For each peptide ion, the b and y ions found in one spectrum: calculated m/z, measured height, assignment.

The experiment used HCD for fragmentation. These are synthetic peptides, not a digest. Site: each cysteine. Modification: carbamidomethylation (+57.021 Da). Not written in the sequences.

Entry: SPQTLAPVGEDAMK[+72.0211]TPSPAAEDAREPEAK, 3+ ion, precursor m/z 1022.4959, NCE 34
147.113 | 31 "y1"
185.092 | 17 "b2"
218.150 | 30 "y2"
414.198 | 25 "b4"
444.245 | 20 "y4"
598.320 | 17 "b6"
800.426 | 30 "y7"
1234.584 | 15 "y23(2+)"
1283.623 | 29 "y12"
1467.707 | 100 "y14"
1568.755 | 25 "y15"

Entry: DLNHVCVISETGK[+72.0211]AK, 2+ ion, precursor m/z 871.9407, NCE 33
147.113 | 24 "y1"
218.150 | 39 "y2"
229.118 | 9 "b2"
343.161 | 6 "b3"
418.266 | 19 "y3"
475.287 | 32 "y4"
480.220 | 100 "b4"
576.335 | 46 "y5"
579.289 | 64 "b5"
663.311 | 1 "b12(2+)"
705.378 | 20 "y6"
792.410 | 60 "y7"
905.494 | 56 "y8"
1004.562 | 30 "y9"
1325.615 | 7 "b12"

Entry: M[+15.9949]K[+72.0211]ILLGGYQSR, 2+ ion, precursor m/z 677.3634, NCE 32
175.119 | 28 "y1"
262.151 | 7 "y2"
348.159 | 85 "b2"
390.210 | 4 "y3"
447.246 | 3 "y8(2+)"
461.243 | 65 "b3"
553.273 | 4 "y4"
574.327 | 19 "b4"
610.294 | 9 "y5"
667.316 | 94 "y6"
687.411 | 3 "b5"
780.400 | 71 "y7"
893.484 | 100 "y8"
1006.568 | 57 "y9"
1206.684 | 2 "y10"

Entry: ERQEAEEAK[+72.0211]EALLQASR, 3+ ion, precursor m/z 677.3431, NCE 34
175.119 | 27 "y1"
262.151 | 17 "y2"
286.151 | 4 "b2"
287.669 | 4 "y5(2+)"
333.188 | 34 "y3"
372.170 | 2 "b6(2+)"
414.210 | 4 "b3"
461.247 | 74 "y4"
543.252 | 13 "b4"
544.309 | 3 "y9(2+)"
572.267 | 16 "b9(2+)"
574.331 | 100 "y5"
614.289 | 17 "b5"
636.789 | 13 "b10(2+)"
672.307 | 5 "b11(2+)"
687.415 | 68 "y6"
743.332 | 30 "b6"
744.389 | 2 "y13(2+)"
758.452 | 91 "y7"
872.374 | 50 "b7"
887.495 | 97 "y8"
943.412 | 64 "b8"
1087.611 | 23 "y9"
1143.528 | 23 "b9"
1158.648 | 8 "y10"
1272.570 | 12 "b10"
1343.607 | 14 "b11"
1456.691 | 8 "b12"
1569.776 | 2 "b13"

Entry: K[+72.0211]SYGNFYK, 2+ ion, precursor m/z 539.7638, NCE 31
147.113 | 54 "y1"
286.147 | 4 "y4(2+)"
288.155 | 43 "b2"
310.176 | 50 "y2"
451.219 | 15 "b3"
457.245 | 20 "y3"
508.240 | 4 "b4"
571.287 | 13 "y4"
622.283 | 6 "b5"
628.309 | 35 "y5"
769.352 | 7 "b6"
791.372 | 96 "y6"
878.404 | 100 "y7"
932.415 | 4 "b7"

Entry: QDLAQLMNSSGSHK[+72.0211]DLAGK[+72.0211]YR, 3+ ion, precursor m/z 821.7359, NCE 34
175.119 | 86 "y1"
244.093 | 83 "b2"
338.182 | 24 "y2"
357.177 | 58 "b3"
428.214 | 25 "b4"
538.298 | 8 "y3"
595.320 | 57 "y4"
616.325 | 22 "y9(2+)"
659.841 | 10 "y10(2+)"
666.357 | 59 "y5"
688.352 | 11 "y11(2+)"
731.868 | 26 "y12(2+)"
775.384 | 42 "y13(2+)"
779.441 | 60 "y6"
832.405 | 72 "y14(2+)"
894.468 | 94 "y7"
897.926 | 100 "y15(2+)"
954.468 | 70 "y16(2+)"
1001.472 | 18 "b9"
1018.497 | 21 "y17(2+)"
1054.016 | 28 "y18(2+)"
1094.584 | 79 "y8"
1110.557 | 7 "y19(2+)"
1231.643 | 26 "y9"
1318.675 | 18 "y10"
1375.696 | 27 "y11"
1462.729 | 17 "y12"
1549.760 | 20 "y13"
1663.803 | 22 "y14"
1794.844 | 13 "y15"

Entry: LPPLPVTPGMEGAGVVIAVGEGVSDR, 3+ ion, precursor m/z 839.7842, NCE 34
175.119 | 28 "y1"
211.144 | 12 "b2"
290.146 | 5 "y2"
308.197 | 17 "b3"
377.178 | 14 "y3"
421.281 | 29 "b4"
476.246 | 7 "y4"
518.334 | 2 "b5"
533.268 | 36 "y5"
617.402 | 18 "b6"
662.310 | 22 "y6"
693.373 | 1 "y15(2+)"
718.450 | 35 "b7"
719.332 | 100 "y7"
818.400 | 62 "y8"
872.524 | 8 "b9"
889.437 | 77 "y9"
900.451 | 2 "y19(2+)"
1002.521 | 65 "y10"
1101.590 | 46 "y11"
1105.578 | 5 "y23(2+)"
1132.607 | 8 "b11"
1189.629 | 12 "b12"
1200.658 | 4 "y12"
1257.680 | 9 "y13"
1260.666 | 9 "b13"
1317.687 | 61 "b14"
1385.738 | 2 "y15"
1416.755 | 24 "b15"
1515.824 | 12 "b16"

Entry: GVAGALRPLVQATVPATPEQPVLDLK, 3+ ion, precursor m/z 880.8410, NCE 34
147.113 | 10 "y1"
157.097 | 21 "b2"
228.134 | 19 "b3"
260.197 | 13 "y2"
285.156 | 4 "b4"
313.193 | 1 "b7(2+)"
356.193 | 9 "b5"
375.224 | 7 "y3"
467.795 | 4 "b10(2+)"
469.277 | 6 "b6"
488.308 | 7 "y4"
519.795 | 8 "y9(2+)"
531.825 | 19 "b11(2+)"
567.343 | 11 "b12(2+)"
570.319 | 5 "y10(2+)"
617.867 | 6 "b13(2+)"
625.378 | 20 "b7"
654.364 | 7 "y12(2+)"
684.429 | 48 "y6"
812.488 | 5 "y7"
835.515 | 20 "b9"
934.583 | 44 "b10"
941.530 | 4 "y8"
1038.583 | 63 "y9"
1062.642 | 15 "b11"
1133.679 | 7 "b12"
1139.631 | 12 "y10"
1210.668 | 8 "y11"
1234.727 | 14 "b13"
1307.721 | 100 "y12"
1333.795 | 39 "b14"
1406.789 | 2 "y13"

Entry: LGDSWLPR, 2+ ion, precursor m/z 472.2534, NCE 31
171.113 | 52 "b2"
175.119 | 33 "y1"
272.172 | 43 "y2"
286.140 | 16 "b3"
329.687 | 1 "y5(2+)"
373.172 | 7 "b4"
385.256 | 34 "y3"
387.201 | 5 "y6(2+)"
559.251 | 3 "b5"
571.335 | 39 "y4"
658.367 | 48 "y5"
769.388 | 2 "b7"
773.394 | 49 "y6"
830.416 | 100 "y7"

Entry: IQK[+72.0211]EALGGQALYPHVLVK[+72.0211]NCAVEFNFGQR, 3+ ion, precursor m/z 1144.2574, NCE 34
175.119 | 100 "y1"
242.150 | 76 "b2"
286.158 | 10 "b4(2+)"
303.178 | 10 "y2"
360.199 | 16 "y3"
378.219 | 10 "b6(2+)"
442.266 | 57 "b3"
507.267 | 15 "y4"
571.309 | 18 "b4"
621.310 | 16 "y5"
642.346 | 20 "b5"
768.379 | 34 "y6"
897.421 | 25 "y7"
996.490 | 30 "y8"
1067.527 | 23 "y9"

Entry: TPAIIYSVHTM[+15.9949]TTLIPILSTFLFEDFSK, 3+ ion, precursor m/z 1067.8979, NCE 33
147.113 | 34 "y1"
199.108 | 22 "b2"
234.145 | 77 "y2"
270.145 | 41 "b3"
496.240 | 11 "y4"
567.279 | 98 "y9(2+)"
659.376 | 100 "b6"
982.536 | 31 "b9"
1083.583 | 41 "b10"
1331.666 | 25 "b12"
1446.751 | 37 "y12"

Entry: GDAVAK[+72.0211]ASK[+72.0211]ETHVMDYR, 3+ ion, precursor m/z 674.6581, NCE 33
173.056 | 7 "b2"
175.119 | 11 "y1"
244.093 | 62 "b3"
338.182 | 100 "y2"
343.161 | 8 "b4"
414.198 | 5 "b5"
453.209 | 8 "y3"
584.250 | 17 "y4"
625.795 | 6 "y9(2+)"
669.311 | 18 "y10(2+)"
670.328 | 2 "b12(2+)"
683.318 | 16 "y5"
704.830 | 37 "y11(2+)"
804.888 | 23 "y12(2+)"
820.377 | 21 "y6"
840.406 | 24 "y13(2+)"
921.425 | 21 "y7"
1050.467 | 20 "y8"
1250.583 | 10 "y9"
1337.615 | 18 "y10"
1339.649 | 2 "b12"
1408.653 | 18 "y11"